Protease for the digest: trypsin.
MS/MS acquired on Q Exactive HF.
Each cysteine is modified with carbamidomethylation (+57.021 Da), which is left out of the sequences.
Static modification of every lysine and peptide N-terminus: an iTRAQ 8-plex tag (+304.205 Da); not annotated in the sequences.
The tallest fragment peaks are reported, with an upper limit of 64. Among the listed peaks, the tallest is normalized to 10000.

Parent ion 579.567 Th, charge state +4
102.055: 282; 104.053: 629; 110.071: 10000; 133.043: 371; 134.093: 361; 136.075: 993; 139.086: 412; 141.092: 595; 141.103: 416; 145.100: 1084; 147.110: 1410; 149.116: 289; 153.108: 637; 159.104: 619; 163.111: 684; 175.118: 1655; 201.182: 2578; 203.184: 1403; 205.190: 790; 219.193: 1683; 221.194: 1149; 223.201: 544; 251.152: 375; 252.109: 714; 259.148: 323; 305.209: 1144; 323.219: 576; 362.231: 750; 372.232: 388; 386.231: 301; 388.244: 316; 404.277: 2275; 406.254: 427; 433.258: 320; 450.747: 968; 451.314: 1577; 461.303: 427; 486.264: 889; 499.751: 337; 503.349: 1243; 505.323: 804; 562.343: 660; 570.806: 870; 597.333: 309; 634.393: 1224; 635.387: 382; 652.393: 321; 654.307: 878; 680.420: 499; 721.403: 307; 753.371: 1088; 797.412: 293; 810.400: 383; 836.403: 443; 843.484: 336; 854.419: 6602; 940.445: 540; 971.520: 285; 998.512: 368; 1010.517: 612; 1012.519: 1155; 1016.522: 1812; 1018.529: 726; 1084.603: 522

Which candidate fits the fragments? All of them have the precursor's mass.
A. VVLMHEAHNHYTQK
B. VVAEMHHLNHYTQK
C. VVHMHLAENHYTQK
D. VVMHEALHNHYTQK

D

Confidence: 99%
Matched peaks: y1 = 451.314; y3 = 680.420; y4 = 843.484; b1 = 404.277; b2 = 503.349; b3 = 634.393; b4++ = 386.231; b5++ = 450.747; b6 = 971.520; b6++ = 486.264; b7 = 1084.603; y2-NH3 = 562.343; immonium E = 102.055; immonium M = 104.053; immonium H = 110.071; immonium Y = 136.075; tag ion = 305.209